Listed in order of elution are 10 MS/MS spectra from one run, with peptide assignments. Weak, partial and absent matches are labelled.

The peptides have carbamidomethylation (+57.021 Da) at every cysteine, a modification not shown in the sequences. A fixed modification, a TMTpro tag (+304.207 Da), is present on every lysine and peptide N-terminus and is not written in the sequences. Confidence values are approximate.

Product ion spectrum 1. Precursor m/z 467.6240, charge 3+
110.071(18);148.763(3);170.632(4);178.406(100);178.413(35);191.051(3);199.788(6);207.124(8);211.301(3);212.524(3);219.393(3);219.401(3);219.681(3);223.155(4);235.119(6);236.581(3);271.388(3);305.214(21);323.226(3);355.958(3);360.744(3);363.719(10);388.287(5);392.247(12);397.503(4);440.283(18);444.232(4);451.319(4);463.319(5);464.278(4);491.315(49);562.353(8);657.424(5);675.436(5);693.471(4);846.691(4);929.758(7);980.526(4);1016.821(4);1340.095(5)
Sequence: not identified

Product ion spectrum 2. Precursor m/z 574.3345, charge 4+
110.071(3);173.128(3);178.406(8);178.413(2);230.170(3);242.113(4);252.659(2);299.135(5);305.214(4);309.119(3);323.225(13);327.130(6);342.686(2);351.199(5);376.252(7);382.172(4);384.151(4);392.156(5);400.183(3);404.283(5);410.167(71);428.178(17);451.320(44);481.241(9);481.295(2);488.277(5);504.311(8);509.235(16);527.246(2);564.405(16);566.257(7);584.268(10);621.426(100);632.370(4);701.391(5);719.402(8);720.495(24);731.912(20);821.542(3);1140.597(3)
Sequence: unknown

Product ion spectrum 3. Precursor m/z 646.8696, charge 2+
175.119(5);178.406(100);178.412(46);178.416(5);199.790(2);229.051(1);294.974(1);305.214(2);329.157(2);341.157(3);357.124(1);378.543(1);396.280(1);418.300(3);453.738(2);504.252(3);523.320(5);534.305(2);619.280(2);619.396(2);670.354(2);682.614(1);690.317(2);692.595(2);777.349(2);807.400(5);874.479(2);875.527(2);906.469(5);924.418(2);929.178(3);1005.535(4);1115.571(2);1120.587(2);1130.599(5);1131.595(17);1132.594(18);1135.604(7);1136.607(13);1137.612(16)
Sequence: NECVVVIR
Confidence: very likely
Backbone bonds with an ion: 5 of 7 | Order not shown by the fragments: E2-V4
Fragment ions: 175.119: y1, 305.214: tag ion, 690.317: b3-H2O, 807.400: b4, 874.479: y7, 906.469: b5, 1005.535: b6

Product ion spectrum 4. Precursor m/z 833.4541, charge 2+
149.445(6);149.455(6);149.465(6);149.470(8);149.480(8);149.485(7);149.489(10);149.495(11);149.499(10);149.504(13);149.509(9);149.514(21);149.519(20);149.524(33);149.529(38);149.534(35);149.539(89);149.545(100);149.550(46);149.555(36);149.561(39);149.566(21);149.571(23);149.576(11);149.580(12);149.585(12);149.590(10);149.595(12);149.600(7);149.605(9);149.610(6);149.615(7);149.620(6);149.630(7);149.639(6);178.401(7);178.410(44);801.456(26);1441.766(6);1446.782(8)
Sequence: AM(ox)YSAELEK
Confidence: toss-up
Fragment ions: 801.456: parent-CH4SO(2+)

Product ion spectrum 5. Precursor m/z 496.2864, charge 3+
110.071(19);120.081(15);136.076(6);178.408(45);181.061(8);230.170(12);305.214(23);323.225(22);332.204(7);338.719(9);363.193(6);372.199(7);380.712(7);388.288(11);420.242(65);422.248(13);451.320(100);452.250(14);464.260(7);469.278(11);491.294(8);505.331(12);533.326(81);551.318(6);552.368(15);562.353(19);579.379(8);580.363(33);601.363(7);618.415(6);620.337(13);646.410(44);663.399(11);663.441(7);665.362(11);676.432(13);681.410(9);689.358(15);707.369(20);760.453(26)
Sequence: DILNM(ox)EK
Confidence: very likely
Backbone bonds with an ion: 6 of 6 | Order not shown by the fragments: none
Fragment ions: 305.214: tag ion, 420.242: b1, 451.320: y1, 505.331: a2, 533.326: b2, 562.353: y2-H2O, 580.363: y2, 618.415: a3, 646.410: b3, 663.399: y3-CH4SO, 760.453: b4

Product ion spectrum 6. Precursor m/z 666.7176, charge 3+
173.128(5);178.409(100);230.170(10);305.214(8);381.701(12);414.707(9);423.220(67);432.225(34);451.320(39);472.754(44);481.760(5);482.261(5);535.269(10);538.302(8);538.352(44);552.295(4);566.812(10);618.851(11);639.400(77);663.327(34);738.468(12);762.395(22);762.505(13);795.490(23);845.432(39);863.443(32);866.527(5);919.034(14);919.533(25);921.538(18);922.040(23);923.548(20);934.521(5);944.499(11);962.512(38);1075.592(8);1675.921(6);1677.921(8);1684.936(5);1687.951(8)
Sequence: RGESLDLGVRCK
Confidence: toss-up
Fragment ions: 305.214: tag ion, 451.320: y1, 472.754: b6-H2O(2+), 481.760: b6(2+), 482.261: b6(2+) iso1, 538.302: b7(2+), 566.812: b8(2+), 866.527: y4, 923.548: y5, 934.521: a6, 944.499: b6-H2O, 962.512: b6, 1075.592: b7

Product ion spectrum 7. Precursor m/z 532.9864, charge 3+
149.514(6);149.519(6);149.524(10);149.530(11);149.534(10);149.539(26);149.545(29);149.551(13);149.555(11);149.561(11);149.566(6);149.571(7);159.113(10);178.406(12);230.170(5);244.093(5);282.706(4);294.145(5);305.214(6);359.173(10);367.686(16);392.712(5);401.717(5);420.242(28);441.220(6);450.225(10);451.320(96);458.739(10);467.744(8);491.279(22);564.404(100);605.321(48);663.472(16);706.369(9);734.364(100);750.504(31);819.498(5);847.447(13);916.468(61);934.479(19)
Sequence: GADGETVVLK
Confidence: very likely
Backbone bonds with an ion: 5 of 9 | Order not shown by the fragments: G1-G4, T6-V7
Fragment ions: 244.093: internal ADG, 282.706: y2(2+), 305.214: tag ion, 451.320: y1, 564.404: y2, 605.321: b4, 663.472: y3, 706.369: a5, 734.364: b5, 916.468: b7-H2O, 934.479: b7

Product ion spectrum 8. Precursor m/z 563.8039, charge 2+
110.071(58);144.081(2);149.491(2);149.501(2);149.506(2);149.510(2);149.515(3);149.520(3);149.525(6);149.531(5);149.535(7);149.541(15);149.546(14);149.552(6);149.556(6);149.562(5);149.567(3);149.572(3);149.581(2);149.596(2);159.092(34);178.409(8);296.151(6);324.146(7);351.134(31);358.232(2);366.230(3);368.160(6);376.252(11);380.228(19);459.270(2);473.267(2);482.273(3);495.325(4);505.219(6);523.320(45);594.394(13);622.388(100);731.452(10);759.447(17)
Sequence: no reliable match

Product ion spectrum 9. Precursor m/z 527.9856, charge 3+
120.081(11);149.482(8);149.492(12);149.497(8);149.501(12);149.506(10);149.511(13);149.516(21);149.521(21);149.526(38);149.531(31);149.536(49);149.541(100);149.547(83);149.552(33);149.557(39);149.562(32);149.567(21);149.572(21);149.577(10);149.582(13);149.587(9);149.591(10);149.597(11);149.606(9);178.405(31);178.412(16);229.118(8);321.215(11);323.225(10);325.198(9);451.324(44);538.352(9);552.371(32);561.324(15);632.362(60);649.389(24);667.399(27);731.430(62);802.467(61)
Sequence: no reliable match

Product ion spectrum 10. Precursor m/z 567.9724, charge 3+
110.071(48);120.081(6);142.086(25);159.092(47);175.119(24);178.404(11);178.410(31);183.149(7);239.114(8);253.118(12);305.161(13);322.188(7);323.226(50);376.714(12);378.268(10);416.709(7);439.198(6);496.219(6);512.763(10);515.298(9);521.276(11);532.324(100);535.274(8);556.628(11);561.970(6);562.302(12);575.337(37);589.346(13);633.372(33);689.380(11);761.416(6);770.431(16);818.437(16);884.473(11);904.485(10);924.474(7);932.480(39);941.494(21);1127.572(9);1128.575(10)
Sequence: unknown

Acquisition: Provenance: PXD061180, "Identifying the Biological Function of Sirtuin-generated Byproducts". In terms of species, the sample is from Homo sapiens. The sample: strain: HCT116; material: cell lysate; extract: soluble fraction after 48-58 °C heat gradient; multiplexed treatments: water control, O-acetyl-ADP-ribose, ADP-ribose, nicotinamide, NAD, AMP (1 mM each). Proteolytic enzyme: trypsin. Instrument and fragmentation method: Orbitrap Fusion Lumos, HCD.